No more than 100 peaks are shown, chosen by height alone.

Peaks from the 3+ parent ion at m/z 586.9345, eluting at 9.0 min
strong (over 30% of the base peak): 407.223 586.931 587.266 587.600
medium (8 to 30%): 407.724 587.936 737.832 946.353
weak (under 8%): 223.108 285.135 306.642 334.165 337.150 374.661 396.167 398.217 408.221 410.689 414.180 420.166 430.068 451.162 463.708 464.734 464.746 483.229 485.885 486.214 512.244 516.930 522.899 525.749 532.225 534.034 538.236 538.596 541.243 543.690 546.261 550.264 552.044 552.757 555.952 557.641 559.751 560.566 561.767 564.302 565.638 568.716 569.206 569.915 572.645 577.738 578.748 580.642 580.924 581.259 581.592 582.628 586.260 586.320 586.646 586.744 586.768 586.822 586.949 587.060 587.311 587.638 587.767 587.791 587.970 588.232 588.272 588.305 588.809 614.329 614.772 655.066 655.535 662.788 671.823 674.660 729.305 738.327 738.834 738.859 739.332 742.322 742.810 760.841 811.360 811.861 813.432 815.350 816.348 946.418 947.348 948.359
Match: HFESQSDDPRFHEK (0.90)
Monoisotopic mass: 1757.7758 Da
Mass error: +3.4 ppm
Bond coverage: 6 of 13
Precursor neutral mass: 1757.782 Da
Residues whose order the peaks leave open: S4-D7, P9-H12, E13-K14
Interpreted peaks:
- b(2), 285.135
- b(3)-H2O, 396.167
- y(6)-H2O++, 398.217
- y(6)++, 407.223
- y(6)++ iso1, 407.724
- b(3), 414.180
- y(7)++, 464.734
- y(13)+++, 541.243
- parent-H2O+++, 580.924
- parent-NH3+++, 581.259
- parent-NH3+++ iso1, 581.592
- parent+++, 586.931
- parent+++ iso1, 587.266
- parent+++ iso2, 587.600
- y(12)++, 737.832
- y(12)++ iso1, 738.327
- y(12)++ iso2, 738.834
- y(12)++ iso3, 739.332
- b(12)++, 742.322
- y(13)++, 811.360
- y(13)++ iso1, 811.861
- y(6), 813.432
- b(8), 946.353
- b(8) iso1, 947.348
- b(8) iso2, 948.359

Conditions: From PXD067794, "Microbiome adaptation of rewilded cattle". The sample was taken from Bos taurus. Sample details: material: feces; setting: rewilded free-ranging herd, forest and coastal foraging; extract: microbial cell protein, in-gel tryptic digest. Cleavage enzyme: trypsin. Instrument: timsTOF Pro.